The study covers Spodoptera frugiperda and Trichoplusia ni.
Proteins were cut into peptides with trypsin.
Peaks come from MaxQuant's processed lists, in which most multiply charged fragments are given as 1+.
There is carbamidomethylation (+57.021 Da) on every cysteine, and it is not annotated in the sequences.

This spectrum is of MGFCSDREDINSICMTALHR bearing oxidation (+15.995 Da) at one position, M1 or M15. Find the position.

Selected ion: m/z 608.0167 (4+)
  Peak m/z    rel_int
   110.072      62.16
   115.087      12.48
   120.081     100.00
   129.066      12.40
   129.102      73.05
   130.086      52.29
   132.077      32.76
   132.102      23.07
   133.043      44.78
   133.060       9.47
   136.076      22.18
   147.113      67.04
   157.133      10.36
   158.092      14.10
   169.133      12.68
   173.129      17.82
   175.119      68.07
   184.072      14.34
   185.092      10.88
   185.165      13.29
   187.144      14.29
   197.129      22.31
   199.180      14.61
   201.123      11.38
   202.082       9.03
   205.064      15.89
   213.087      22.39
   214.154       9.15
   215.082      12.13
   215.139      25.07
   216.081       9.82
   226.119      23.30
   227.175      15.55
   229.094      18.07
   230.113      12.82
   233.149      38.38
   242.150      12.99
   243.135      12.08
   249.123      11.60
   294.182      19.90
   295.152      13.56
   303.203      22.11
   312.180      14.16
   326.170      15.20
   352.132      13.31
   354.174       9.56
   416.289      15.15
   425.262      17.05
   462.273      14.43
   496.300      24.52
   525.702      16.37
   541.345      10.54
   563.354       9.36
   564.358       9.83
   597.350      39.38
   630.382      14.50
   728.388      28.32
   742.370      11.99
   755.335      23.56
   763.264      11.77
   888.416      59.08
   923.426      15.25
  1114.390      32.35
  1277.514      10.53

The modification is on M1: M(+15.99)GFCSDREDINSICMTALHR. Putting the modification on M1 matches y6 at 728.388, y7 at 888.416 and b9 at 1114.390; putting it on M15 does not.

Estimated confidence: secure
Identified fragments: imm. H = 110.072, imm. F = 120.081, imm. C(cam) = 133.043, y1-NH3 = 158.092, y1 = 175.119, b2 = 205.064, y2-NH3 = 295.152, y2 = 312.180, b3 = 352.132, y3 = 425.262, y4 = 496.300, y5 = 597.350, y6 = 728.388, y7 = 888.416, b9 = 1114.390, b11-CH4SO = 1277.514